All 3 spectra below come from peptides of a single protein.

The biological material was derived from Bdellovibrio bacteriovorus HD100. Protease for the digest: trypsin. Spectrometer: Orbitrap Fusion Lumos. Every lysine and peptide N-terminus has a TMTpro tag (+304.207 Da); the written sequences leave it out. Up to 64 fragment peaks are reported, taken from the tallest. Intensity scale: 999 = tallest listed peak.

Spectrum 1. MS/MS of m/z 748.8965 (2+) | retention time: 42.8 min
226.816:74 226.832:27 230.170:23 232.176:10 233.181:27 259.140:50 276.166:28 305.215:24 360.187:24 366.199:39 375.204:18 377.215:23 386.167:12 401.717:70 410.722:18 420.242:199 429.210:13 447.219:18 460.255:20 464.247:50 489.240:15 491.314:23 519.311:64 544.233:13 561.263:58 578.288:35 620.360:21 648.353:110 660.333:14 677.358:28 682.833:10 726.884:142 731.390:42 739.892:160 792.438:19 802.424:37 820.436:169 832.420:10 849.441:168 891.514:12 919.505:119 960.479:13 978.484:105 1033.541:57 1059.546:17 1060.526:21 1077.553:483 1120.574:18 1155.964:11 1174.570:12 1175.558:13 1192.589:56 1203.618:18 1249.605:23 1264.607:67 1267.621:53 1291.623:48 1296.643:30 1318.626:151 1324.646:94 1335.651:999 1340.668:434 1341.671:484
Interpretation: DVETAVNSTTR
Conf.: 99%
Marked peaks: 259.140 is y2-NH3; 276.166 is y2; 305.215 is tag ion; 360.187 is y3-NH3; 377.215 is y3; 420.242 is b1; 447.219 is y4-NH3; 464.247 is y4; 491.314 is a2; 519.311 is b2; 561.263 is y5-NH3; 578.288 is y5; 620.360 is a3; 648.353 is b3; 660.333 is y6-NH3; 677.358 is y6; 731.390 is b4-H2O; 739.892 is parent-H2O 2+; 792.438 is a5; 802.424 is b5-H2O; 820.436 is b5; 832.420 is y8-NH3; 849.441 is y8; 891.514 is a6; 919.505 is b6; 960.479 is y9-H2O; 978.484 is y9; 1033.541 is b7; 1059.546 is y10-H2O; 1060.526 is y10-NH3; 1077.553 is y10; 1120.574 is b8; 1203.618 is b9-H2O

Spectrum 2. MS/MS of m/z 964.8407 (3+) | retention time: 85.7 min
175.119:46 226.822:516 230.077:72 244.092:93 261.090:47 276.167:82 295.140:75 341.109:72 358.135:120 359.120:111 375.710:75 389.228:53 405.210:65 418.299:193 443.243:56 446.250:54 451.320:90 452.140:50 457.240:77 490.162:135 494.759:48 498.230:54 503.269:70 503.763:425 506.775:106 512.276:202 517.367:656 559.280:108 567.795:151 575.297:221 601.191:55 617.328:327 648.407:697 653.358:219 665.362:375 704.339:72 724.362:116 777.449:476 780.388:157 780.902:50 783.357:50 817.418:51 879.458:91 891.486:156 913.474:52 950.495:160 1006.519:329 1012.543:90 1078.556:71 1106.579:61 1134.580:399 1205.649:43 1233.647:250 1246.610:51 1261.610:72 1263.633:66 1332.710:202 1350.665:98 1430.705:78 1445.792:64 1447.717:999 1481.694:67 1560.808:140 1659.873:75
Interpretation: LVMENDQVVLPSQGQAVDFLETR
Conf.: 99%
Marked peaks: 175.119 is y1; 230.077 is internal ND; 244.092 is internal EN; 261.090 is internal ME; 276.167 is y2; 341.109 is internal END-H2O; 358.135 is internal NDQ; 359.120 is internal END; 405.210 is y3; 418.299 is b1; 490.162 is internal MEND; 498.230 is internal PSQGQ; 517.367 is b2; 559.280 is y10-H2O 2+; 648.407 is b3; 665.362 is y5; 724.362 is y13 2+; 777.449 is b4; 780.388 is y6; 780.902 is y14 2+; 879.458 is y7; 891.486 is b5; 950.495 is y8; 1006.519 is b6; 1078.556 is y9; 1106.579 is a7; 1134.580 is b7; 1205.649 is a8; 1233.647 is b8; 1246.610 is y11-NH3; 1263.633 is y11; 1332.710 is b9; 1350.665 is y12; 1445.792 is b10; 1447.717 is y13; 1560.808 is y14; 1659.873 is y15
Probable second peptide in the scan: FSNPYVSAELGYTDEVIEPAMTR [z=3] - 575.297 is y5; 653.358 is b3; 704.339 is y6; 817.418 is y7; 913.474 is b5; 1012.543 is b6; 1261.610 is y11; 1481.694 is y13

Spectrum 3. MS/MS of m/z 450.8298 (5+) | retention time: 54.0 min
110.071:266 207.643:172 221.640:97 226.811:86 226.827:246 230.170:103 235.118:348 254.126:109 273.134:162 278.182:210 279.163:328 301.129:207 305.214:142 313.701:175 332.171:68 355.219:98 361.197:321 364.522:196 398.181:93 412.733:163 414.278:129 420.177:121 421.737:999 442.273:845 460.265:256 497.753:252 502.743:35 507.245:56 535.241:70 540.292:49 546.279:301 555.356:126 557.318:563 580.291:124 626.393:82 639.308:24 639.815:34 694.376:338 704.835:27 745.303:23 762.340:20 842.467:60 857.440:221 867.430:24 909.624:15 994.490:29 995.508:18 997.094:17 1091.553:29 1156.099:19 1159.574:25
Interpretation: HIATDMADPHYHPVWR
Conf.: 99%
Marked peaks: 110.071 is imm. H; 221.640 is b1 2+; 235.118 is internal PH; 273.134 is internal HY-CO; 278.182 is b2 2+; 279.163 is y4 2+; 301.129 is internal HY; 305.214 is tag ion; 313.701 is b3 2+; 332.171 is y7 3+; 355.219 is b4-H2O 2+; 361.197 is y2; 364.522 is y8 3+; 398.181 is internal PHY; 412.733 is b5-H2O 2+; 414.278 is a1; 421.737 is b5 2+; 442.273 is b1; 460.265 is y3; 497.753 is y7 2+; 535.241 is internal PHYH; 540.292 is y4-NH3; 546.279 is y8 2+; 555.356 is b2; 557.318 is y4; 580.291 is b8 2+; 626.393 is b3; 639.308 is y10 2+; 639.815 is y10 2+ M+1; 694.376 is y5; 704.835 is y11 2+; 762.340 is y12 2+; 842.467 is b5; 857.440 is y6; 994.490 is y7; 1091.553 is y8; 1159.574 is b8

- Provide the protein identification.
  Dihydroorotase (pyrC, Q6MJT0).

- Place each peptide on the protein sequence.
  HIATDMADPHYHPVWR (200-215), DVETAVNSTTR (216-226), LVMENDQVVLPSQGQAVDFLETR (428-450).

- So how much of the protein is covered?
  The sequence coverage is 50 of 451 residues, equal to 11%.